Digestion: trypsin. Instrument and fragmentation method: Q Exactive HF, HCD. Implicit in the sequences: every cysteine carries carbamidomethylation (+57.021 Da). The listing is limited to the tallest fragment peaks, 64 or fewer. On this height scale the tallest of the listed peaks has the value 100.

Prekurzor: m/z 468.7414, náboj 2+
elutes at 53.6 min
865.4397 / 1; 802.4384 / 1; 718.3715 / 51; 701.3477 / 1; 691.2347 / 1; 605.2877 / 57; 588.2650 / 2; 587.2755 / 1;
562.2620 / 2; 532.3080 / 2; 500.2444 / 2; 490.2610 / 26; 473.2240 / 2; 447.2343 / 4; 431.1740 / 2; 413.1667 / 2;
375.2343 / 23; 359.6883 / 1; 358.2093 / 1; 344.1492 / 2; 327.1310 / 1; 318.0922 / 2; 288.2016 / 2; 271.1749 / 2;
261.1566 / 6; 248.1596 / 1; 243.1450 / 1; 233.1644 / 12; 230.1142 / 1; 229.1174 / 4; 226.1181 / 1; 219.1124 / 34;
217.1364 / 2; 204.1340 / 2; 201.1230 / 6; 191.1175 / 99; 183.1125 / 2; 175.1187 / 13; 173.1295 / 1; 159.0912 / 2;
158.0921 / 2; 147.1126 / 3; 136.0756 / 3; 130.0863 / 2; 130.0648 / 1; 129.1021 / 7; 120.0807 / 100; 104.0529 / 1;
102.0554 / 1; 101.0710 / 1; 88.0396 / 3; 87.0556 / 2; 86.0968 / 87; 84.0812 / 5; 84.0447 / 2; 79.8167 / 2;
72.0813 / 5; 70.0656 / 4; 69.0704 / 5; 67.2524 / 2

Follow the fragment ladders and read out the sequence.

Precursor at m/z 468.7414 and 2+, hence neutral mass 935.468 Da.

y ions: C-terminus first, starting mass water plus a proton (19.018):
y1 175.1187: +156.1009 = R
y2 288.2016: +113.0829 = L/I
y3 375.2343: +87.0327 = S
y4 490.2610: +115.0267 = D
y5 605.2877: +115.0267 = D
y6 718.3715: +113.0838 = L/I
y7 865.4397: +147.0682 = F
From the last y ion up to MH+: 71.04 = A

matched_peptide = AFIDDSLR; calculated_mass = 935.471 Da. Telling L from I takes more than these masses.

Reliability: confident
Explained peaks: 175.1187 (y1), 288.2016 (y2), 375.2343 (y3), 490.2610 (y4), 605.2877 (y5), 718.3715 (y6), 359.6883 (y6++), 865.4397 (y7), 219.1124 (b2), 158.0921 (y1-NH3), 271.1749 (y2-NH3), 358.2093 (y3-NH3), 587.2755 (y5-H2O), 588.2650 (y5-NH3), 701.3477 (y6-NH3), 191.1175 (a2), 173.1295 (int. SL-CO), 183.1125 (int. SL-H2O), 201.1230 (int. SL), 229.1174 (int. ID), 318.0922 (int. DDS), 431.1740 (int. IDDS), 86.0968 (immonium L/I), 88.0396 (immonium D), 120.0807 (immonium F)